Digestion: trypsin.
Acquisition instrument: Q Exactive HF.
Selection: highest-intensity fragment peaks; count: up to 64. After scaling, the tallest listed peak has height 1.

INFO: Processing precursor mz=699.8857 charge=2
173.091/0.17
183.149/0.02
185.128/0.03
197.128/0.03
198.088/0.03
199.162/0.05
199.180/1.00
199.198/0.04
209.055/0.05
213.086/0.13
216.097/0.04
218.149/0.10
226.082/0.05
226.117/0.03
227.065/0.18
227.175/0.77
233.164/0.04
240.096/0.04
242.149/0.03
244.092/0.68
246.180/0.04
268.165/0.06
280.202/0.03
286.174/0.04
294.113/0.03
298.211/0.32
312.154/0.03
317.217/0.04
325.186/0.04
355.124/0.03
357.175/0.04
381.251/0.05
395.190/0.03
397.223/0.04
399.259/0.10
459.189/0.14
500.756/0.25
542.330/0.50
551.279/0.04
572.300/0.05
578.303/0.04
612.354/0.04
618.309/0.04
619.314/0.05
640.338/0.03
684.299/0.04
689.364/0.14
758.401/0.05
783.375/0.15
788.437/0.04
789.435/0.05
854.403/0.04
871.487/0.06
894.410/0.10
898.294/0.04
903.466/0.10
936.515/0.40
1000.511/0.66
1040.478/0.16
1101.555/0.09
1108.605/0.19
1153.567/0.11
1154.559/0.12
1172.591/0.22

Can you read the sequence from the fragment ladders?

The precursor's neutral mass is 1397.757 Da, given m/z 699.8857 and charge 2+.

Series: y; read from: C-terminus; start: water plus a proton (19.018):
y2 218.149: +199.131 = possibly A + K
y3 317.217: +99.068 = V
y5 542.330: +225.113 = possibly P + Q
y6 689.364: +147.034 = M(+15.99)
y7 788.437: +99.073 = V
y8 903.466: +115.029 = D
y9 1000.511: +97.045 = P
y10 1101.555: +101.044 = T
y11 1172.591: +71.036 = A
From the last y ion to the whole peptide (MH+): 226.17 = a mass that would fit L/I + L/I

The b series goes from the N-terminus, and its starting value is a proton (1.007):
b2 227.175: +226.168 = a mass that would fit L/I + L/I
b3 298.211: +71.036 = A
b4 399.259: +101.048 = T

Putting the steps together: [226.168]ATPDVM[+15.9949][225.113]V[199.131]. This is not a full sequence.

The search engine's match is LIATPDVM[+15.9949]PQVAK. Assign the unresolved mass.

226.168 = LI (calculated 226.168)
225.113 = PQ (calculated 225.111)
199.131 = AK (calculated 199.132)
Peptide mass: 1397.759 Da (calculated).

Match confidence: 0.99
Peak assignments: y2+ = 218.15; y3+ = 317.22; y5+ = 542.33; y6+ = 689.36; y7+ = 788.44; y8+ = 903.47; y9+ = 1000.51; y9++ = 500.76; y10+ = 1101.56; y10++ = 551.28; y11+ = 1172.59; b2+ = 227.18; b3+ = 298.21; b4+ = 399.26; y9-CH4SO+ = 936.52; b3-H2O+ = 280.20; b4-H2O+ = 381.25; a2+ = 199.18; int AT = 173.09; int IA = 185.13; int PD = 213.09; int PQ = 226.12; int IAT-H2O = 268.17; int IAT = 286.17; int PDV = 312.15; int PQV = 325.19; int PDVM[+15.9949] = 459.19; int PDVM[+15.9949]PQ = 684.30